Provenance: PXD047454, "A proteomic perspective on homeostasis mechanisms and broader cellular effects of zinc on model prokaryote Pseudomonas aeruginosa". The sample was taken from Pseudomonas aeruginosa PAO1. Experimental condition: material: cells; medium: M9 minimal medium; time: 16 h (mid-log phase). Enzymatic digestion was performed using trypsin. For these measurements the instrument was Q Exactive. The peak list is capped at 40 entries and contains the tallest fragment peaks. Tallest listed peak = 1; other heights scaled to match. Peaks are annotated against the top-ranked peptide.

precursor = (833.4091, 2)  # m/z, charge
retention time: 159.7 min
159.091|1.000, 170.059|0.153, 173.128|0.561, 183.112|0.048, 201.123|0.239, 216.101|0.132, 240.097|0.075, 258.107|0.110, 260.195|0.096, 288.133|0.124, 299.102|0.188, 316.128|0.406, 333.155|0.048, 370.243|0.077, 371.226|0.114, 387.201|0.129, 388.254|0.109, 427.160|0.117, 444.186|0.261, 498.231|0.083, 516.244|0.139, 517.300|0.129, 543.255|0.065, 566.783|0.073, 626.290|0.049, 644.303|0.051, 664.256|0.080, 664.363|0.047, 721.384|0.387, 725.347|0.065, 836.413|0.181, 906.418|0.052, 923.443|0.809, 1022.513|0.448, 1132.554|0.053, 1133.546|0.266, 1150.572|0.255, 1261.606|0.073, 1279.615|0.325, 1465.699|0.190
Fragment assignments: 260.195 [y2], 388.254 [y3], 517.300 [y4], 664.363 [y5], 721.384 [y6], 836.413 [y7], 923.443 [y8], 1022.513 [y9], 1150.572 [y10], 1279.615 [y11], 1465.699 [y12], 201.123 [b2], 387.201 [b3], 516.244 [b4], 644.303 [b5], 370.243 [y3-H2O], 371.226 [y3-NH3], 906.418 [y8-NH3], 1132.554 [y10-H2O], 1133.546 [y10-NH3], 566.783 [y10-H2O^2], 1261.606 [y11-H2O], 183.112 [b2-H2O], 498.231 [b4-H2O], 626.290 [b5-H2O], 173.128 [a2], 240.097 [int. EQ-H2O], 258.107 [int. EQ], 288.133 [int. WE-CO], 316.128 [int. WE], 444.186 [int. WEQ], 543.255 [int. VWEQ], 159.091 [Imm-W]
Rank 1: TVWEQVSDGFEQIK [0.99]
Modified residues: none; Formula: C75H112N18O25; Calculated mass: 1664.8046 Da; Cleavages seen: 11 of 13; Organism: Pseudomonas aeruginosa; Precursor neutral mass: 1664.804 Da